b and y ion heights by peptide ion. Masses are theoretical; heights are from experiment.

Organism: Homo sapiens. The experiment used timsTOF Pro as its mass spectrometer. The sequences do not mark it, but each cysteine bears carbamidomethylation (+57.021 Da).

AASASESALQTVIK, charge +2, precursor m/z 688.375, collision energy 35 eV
[1233.668, 20] <y12>
[1146.636, 42] <y11>
[1075.599, 85] <y10>
[988.567, 57] <y9>
[916.437, 39] <b10>
[859.525, 58] <y8>
[772.493, 52] <y7>
[701.456, 100] <y6>
[675.294, 36] <b8>
[604.257, 51] <b7>
[588.372, 61] <y5>
[517.225, 47] <b6>
[460.313, 61] <y4>
[388.183, 60] <b5>
[260.197, 54] <y2>
[230.114, 66] <b3>

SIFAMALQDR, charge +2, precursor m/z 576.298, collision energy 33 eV
[951.472, 64] <y8>
[804.403, 100] <y7>
[734.391, 14] <b7>
[733.366, 63] <y6>
[602.326, 57] <y5>
[531.289, 14] <y4>
[419.229, 33] <b4>
[418.204, 52] <y3>
[348.192, 33] <b3>
[290.146, 58] <y2>
[201.123, 35] <b2>

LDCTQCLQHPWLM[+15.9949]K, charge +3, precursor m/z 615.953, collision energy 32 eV
[1356.655, 32] <y10>
[1228.597, 20] <y9>
[1019.428, 30] <b8>
[955.482, 45] <y7>
[866.884, 75] <y13++>
[827.423, 37] <y6>
[809.370, 54] <y12++>
[778.286, 79] <b6>
[729.355, 71] <y11++>
[690.364, 100] <y5>
[618.255, 15] <b5>
[614.802, 74] <y9++>
[593.312, 37] <y4>
[534.787, 55] <y8++>
[389.149, 50] <b3>
[294.148, 55] <y2>
[229.118, 72] <b2>

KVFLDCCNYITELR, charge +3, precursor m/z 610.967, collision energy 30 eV
[1200.518, 29] <b9>
[1068.514, 62] <y8>
[1037.454, 32] <b8>
[923.411, 45] <b7>
[908.484, 85] <y7>
[794.441, 65] <y6>
[763.381, 22] <b6>
[631.377, 76] <y5>
[614.776, 43] <y9++>
[603.350, 52] <b5>
[600.762, 76] <b9++>
[518.293, 100] <y4>
[488.323, 80] <b4>
[417.246, 12] <y3>
[375.239, 63] <b3>
[288.203, 86] <y2>
[259.650, 84] <y4++>

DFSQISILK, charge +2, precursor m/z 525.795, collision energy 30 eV
[788.488, 72] <y7>
[701.456, 30] <y6>
[573.397, 85] <y5>
[460.313, 75] <y4>
[373.281, 100] <y3>

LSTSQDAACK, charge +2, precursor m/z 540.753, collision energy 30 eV
[967.415, 51] <y9>
[880.383, 47] <y8>
[779.335, 39] <y7>
[774.363, 22] <b8>
[692.303, 100] <y6>
[564.245, 51] <y5>
[378.181, 48] <y3>
[307.143, 38] <y2>

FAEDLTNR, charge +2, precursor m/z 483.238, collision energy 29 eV
[818.400, 68] <y7>
[747.363, 46] <y6>
[618.321, 53] <y5>
[503.294, 100] <y4>
[390.210, 63] <y3>

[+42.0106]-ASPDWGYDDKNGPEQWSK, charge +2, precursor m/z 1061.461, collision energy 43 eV
[1574.639, 20] <b14>
[1523.676, 63] <y13>
[1303.591, 53] <y11>
[1291.523, 53] <b11>
[1188.564, 53] <y10>
[1073.537, 42] <y9>
[945.442, 65] <y8>
[831.400, 32] <y7>
[819.331, 50] <b7>
[774.378, 48] <y6>
[656.267, 42] <b6>
[599.246, 70] <b5>
[548.283, 96] <y4>
[420.224, 53] <y3>
[413.167, 63] <b4>
[234.145, 100] <y2>

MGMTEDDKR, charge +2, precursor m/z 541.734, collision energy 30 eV
[951.420, 100] <y8>
[894.399, 12] <y7>
[763.358, 54] <y6>
[662.310, 36] <y5>
[533.268, 63] <y4>
[418.241, 67] <y3>
[303.214, 63] <y2>

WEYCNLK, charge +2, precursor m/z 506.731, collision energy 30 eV
[866.350, 21] <b6>
[826.376, 100] <y6>
[697.334, 48] <y5>
[534.270, 53] <y4>
[479.193, 15] <b3>
[374.240, 42] <y3>
[260.197, 22] <y2>

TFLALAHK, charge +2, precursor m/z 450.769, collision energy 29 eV
[799.482, 35] <y7>
[652.414, 45] <y6>
[539.330, 82] <y5>
[468.293, 65] <y4>
[355.209, 49] <y3>
[284.172, 100] <y2>
[249.123, 44] <b2>

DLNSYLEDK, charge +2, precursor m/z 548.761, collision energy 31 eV
[868.405, 63] <y7>
[754.362, 48] <y6>
[667.330, 49] <y5>
[504.266, 75] <y4>
[391.182, 100] <y3>
[343.161, 46] <b3>

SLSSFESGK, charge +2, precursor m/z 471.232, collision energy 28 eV
[795.352, 34] <b8>
[741.341, 40] <y7>
[654.309, 100] <y6>
[651.298, 65] <b6>
[567.277, 60] <y5>
[291.166, 41] <y3>

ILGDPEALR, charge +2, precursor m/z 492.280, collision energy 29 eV
[870.468, 35] <y8>
[757.384, 13] <y7>
[700.362, 15] <y6>
[696.356, 13] <b7>
[625.319, 5] <b6>
[585.336, 100] <y5>
[488.283, 9] <y4>
[399.224, 8] <b4>
[359.240, 13] <y3>
[284.197, 12] <b3>
[227.175, 15] <b2>